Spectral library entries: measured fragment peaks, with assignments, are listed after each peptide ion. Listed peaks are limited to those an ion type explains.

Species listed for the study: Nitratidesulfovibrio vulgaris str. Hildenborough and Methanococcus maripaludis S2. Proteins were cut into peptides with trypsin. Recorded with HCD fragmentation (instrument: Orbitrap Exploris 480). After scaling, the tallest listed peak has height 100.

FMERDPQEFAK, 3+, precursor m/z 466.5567
1033.447 6 <b8>,
719.374 11 <y6>,
679.287 5 <b5>,
625.797 46 <y10++>,
617.284 6 <y10-NH3++>,
605.295 2 <y5-NH3>,
560.276 36 <y9++>,
551.767 7 <y9-NH3++>,
551.270 5 <y9-H2O++>,
532.219 12 <internal MERD>,
495.755 6 <y8++>,
494.263 6 <y4>,
476.251 3 <y4-H2O>,
401.178 8 <internal ERD>,
365.219 8 <y3>,
360.193 2 <y6++>,
251.122 21 <a2>,
218.151 12 <y2>,
201.124 3 <y2-NH3>,
147.113 16 <y1>,
130.086 9 <y1-NH3>,
129.102 16 <y1-H2O>,
120.081 100 <F immonium>,
104.053 4 <M immonium>,
102.055 3 <E immonium>
Confidence: 0.99

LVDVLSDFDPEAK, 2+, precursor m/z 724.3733
1235.583 59 <y11>,
1120.559 21 <y10>,
1021.488 69 <y9>,
908.404 88 <y8>,
821.374 20 <y7>,
706.342 20 <y6>,
559.274 12 <y5>,
444.247 100 <y4>,
427.258 24 <b4>,
399.261 22 <a4>,
328.188 93 <b3>,
218.151 13 <y2>,
215.103 12 <internal VD>,
213.160 34 <b2>,
187.109 18 <internal VD-CO>,
185.165 72 <a2>,
129.103 17 <y1-H2O>,
120.081 34 <F immonium>
Confidence: 0.99

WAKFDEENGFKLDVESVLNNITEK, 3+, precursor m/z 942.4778
1360.700 18 <y12>,
1245.679 15 <y11>,
1220.601 23 <y21++>,
1147.585 31 <y20++ isotope>,
1147.080 18 <y20++>,
1146.600 23 <y10>,
1089.558 12 <y19++>,
1017.555 22 <y9>,
936.480 14 <precursor-H2O+++>,
856.767 17 <y22+++>,
831.455 30 <y7>,
790.873 14 <b13++>,
718.371 20 <y6>,
533.288 15 <b4>,
377.204 22 <y3>,
276.155 14 <y2>,
159.092 14 <W immonium>,
147.112 14 <y1>,
129.103 100 <y1-H2O>,
120.081 14 <F immonium>
Confidence: 0.99

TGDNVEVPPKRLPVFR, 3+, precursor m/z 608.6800
861.991 13 <y15++>,
833.478 13 <y14++>,
775.967 24 <y13++>,
718.942 30 <y12++>,
669.409 100 <y11++>,
660.901 7 <y11-NH3++>,
660.409 7 <y11-H2O++>,
604.888 41 <y10++>,
555.354 70 <y9++>,
546.839 9 <y9-NH3++>,
388.148 11 <b4>,
274.105 9 <b3>,
175.120 7 <y1>,
159.077 10 <b2>,
120.081 45 <F immonium>
Confidence: 0.99

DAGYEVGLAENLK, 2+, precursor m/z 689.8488
972.539 19 <y9>,
843.500 18 <y8>,
744.429 32 <y7>,
574.323 9 <y5>,
244.094 18 <b3>,
187.072 8 <b2>,
159.077 9 <a2>,
147.114 8 <y1>,
136.076 51 <Y immonium>,
129.103 100 <y1-H2O>
Confidence: 0.99